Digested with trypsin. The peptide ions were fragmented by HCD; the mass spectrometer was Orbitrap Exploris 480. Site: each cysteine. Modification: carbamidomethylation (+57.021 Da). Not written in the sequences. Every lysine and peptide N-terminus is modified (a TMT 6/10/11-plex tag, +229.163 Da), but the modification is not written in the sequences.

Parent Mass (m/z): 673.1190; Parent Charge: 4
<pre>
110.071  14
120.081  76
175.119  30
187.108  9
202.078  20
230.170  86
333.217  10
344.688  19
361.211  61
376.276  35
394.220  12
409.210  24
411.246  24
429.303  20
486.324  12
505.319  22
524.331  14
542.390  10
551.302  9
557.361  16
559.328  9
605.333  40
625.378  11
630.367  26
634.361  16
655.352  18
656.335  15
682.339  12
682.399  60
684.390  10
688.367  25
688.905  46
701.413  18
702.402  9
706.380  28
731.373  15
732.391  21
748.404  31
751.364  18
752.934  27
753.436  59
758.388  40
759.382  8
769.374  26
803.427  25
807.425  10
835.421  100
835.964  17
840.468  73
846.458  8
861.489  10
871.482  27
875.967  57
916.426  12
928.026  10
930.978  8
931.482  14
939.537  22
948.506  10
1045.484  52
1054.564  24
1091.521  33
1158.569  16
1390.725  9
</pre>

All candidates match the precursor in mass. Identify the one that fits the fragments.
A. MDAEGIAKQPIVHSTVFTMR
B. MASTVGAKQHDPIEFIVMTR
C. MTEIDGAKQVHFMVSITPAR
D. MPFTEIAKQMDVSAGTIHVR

Candidate D: MPFTEIAKQMDVSAGTIHVR. b and y ions matched to peaks: 2 for A, 2 for B, 2 for C and 20 for D.

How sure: 0.99
Fragment matches: 110.071 [imm(H)], 120.081 [imm(F)], 175.119 [y1], 187.108 [internal VS], 230.170 [whole tag], 333.217 [a1], 361.211 [b1], 394.220 [y3-17], 411.246 [y3], 429.303 [internal AK], 486.324 [internal KQ], 524.331 [y4], 542.390 [internal IAK], 557.361 [internal AKQ], 605.333 [b3], 625.378 [y5], 682.399 [y6], 688.367 [b4-18], 688.905 [b8(2+)], 706.380 [b4], 732.391 [internal KQMD], 752.934 [b9(2+)], 753.436 [y7], 807.425 [a5], 835.421 [b5], 835.964 [y13(2+)], 840.468 [y8], 871.482 [y14(2+)], 875.967 [b11(2+)], 928.026 [y15(2+)], 939.537 [y9], 948.506 [b6], 1054.564 [y10]